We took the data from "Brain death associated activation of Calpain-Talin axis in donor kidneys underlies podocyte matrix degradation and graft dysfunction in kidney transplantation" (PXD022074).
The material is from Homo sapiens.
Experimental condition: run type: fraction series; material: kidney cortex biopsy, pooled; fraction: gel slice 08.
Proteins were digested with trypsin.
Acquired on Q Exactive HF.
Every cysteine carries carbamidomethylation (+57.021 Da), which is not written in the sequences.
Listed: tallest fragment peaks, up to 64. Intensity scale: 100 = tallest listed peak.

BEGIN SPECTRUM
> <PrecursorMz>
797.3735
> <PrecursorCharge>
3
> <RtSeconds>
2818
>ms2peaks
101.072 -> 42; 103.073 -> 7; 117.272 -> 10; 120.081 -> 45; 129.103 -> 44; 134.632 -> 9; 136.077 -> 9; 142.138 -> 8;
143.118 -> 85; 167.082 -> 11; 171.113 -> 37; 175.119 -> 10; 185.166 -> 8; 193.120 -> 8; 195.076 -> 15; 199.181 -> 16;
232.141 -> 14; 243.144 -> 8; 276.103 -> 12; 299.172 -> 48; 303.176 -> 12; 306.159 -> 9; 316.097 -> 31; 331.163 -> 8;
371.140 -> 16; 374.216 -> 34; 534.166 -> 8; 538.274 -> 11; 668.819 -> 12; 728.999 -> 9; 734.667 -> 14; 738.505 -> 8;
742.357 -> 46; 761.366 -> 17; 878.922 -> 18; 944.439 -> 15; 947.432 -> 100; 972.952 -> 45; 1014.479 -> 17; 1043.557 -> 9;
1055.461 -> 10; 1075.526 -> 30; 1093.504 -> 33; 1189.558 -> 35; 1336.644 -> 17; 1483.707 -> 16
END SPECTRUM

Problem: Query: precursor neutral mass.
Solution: The m/z less the proton mass (1.00728), all multiplied by 3, is 2389.099 Da.

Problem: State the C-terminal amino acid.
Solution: Residue: arginine (R).

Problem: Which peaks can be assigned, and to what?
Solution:
ion	m/z
y1 +R	175.119
y2 +G	232.141
y3 +A	303.176
y4 +A	374.216
y7 +NCI	761.366
y9 +GE	947.432
y10 +K	1075.526
y10^2+	538.274
y11 +N	1189.558
y12 +F	1336.644
y12^2+	668.819
y13 +F	1483.707
y13^2+	742.357
y16^2+ +SSV	878.922
y17^2+ +M	944.439
y18^2+ +G	972.952
b2 +AV	171.113
b3 +Q	299.172
a2	143.118
internal NK	243.144
internal QM(ox)	276.103
Q immonium	101.072
F immonium	120.081

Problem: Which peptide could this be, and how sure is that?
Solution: AVQM(ox)GMSSVFFNKGENCIAAGR (secure)